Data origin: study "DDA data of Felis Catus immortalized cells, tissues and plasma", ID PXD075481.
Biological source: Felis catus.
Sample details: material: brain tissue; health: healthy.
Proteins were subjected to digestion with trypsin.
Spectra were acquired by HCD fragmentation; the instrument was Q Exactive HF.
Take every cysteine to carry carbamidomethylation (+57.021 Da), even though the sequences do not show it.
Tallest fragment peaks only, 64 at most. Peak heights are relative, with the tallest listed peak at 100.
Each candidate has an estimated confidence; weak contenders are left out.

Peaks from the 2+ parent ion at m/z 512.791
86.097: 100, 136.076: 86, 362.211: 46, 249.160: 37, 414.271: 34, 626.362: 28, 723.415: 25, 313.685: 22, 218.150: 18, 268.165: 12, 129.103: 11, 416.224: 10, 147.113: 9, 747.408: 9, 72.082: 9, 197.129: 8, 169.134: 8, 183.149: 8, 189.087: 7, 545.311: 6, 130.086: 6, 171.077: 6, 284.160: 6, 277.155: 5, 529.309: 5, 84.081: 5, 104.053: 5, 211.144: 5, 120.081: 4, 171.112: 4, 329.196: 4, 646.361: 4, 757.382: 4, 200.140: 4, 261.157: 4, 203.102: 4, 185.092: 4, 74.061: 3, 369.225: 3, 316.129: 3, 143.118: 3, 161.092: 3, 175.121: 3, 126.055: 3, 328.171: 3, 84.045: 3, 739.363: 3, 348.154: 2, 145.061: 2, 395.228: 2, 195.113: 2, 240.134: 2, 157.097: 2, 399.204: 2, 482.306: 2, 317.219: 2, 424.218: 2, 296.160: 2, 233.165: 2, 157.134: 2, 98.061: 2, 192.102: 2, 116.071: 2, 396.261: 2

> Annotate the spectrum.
{"175.121": "y1", "329.196": "y3", "416.224": "y4", "529.309": "y5", "626.362": "y6", "313.685": "y6^2+", "723.415": "y7", "362.211": "y7^2+", "189.087": "b2", "171.077": "b2-H2O", "284.160": "b3-H2O", "74.061": "a1", "161.092": "a2", "157.097": "int. SP-CO", "183.149": "int. LP-CO", "185.092": "int. SP", "195.113": "int. PP", "211.144": "int. LP", "395.228": "int. SLPP", "86.097": "immonium L/I"}

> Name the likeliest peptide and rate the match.
TSLPPISPGR
Assignment confidence: confident
Further peaks fit a co-eluting peptide: LYTTMPVAK/2 at m/z 512.28, with y1 147.113, y2 218.150, b2 277.155, y3 317.219, y4 414.271, y5 545.311, y6 646.361, y7 747.408